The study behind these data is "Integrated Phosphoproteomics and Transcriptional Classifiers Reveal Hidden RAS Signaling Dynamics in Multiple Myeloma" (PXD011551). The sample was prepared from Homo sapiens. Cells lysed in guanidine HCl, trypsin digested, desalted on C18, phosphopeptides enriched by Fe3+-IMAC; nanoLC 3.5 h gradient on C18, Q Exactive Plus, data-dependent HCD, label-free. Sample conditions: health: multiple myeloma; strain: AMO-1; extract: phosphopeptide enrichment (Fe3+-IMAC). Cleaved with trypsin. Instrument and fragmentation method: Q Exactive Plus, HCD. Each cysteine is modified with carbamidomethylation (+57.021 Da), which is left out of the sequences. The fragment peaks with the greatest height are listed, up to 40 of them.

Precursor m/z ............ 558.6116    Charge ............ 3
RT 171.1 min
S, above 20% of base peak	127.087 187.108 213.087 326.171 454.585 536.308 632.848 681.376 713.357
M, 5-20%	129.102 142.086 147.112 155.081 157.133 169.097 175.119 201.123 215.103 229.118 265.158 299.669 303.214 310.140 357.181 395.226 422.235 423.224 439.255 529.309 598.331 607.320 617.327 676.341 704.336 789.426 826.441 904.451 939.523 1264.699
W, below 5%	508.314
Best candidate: DVPPDILLDS[+79.9663]PERK
Assignment confidence: near certain, 99%
Also possible: none in contention
Modified residues: phosphorylation on S10
Formula: C70H117N18O27P
Theoretical neutral mass: 1672.8073 Da
Matched intensity: 72%
Backbone bonds with an ion: 4 of 13
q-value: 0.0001
Observed mass: 1672.813 Da
Explained peaks: y1 (147.112), y2 (303.214), y4 (529.309), y4(2+) (265.158), b2 (215.103), y1-H2O (129.102), y5-H3PO4 (598.331), y5-H3PO4(2+) (299.669), y6-H3PO4 (713.357), y6-H3PO4(2+) (357.181), y7-H3PO4 (826.441), y8-H3PO4 (939.523), y11-H3PO4 (1264.699), y11-H3PO4(2+) (632.848), y12-H3PO4(2+) (681.376), a2 (187.108), internal-DI-CO (201.123), internal-PD (213.087), internal-DI (229.118), internal-PPD (310.140), internal-PDI (326.171), internal-PPDI (423.224), internal-PDIL (439.255), internal-PPDIL (536.308)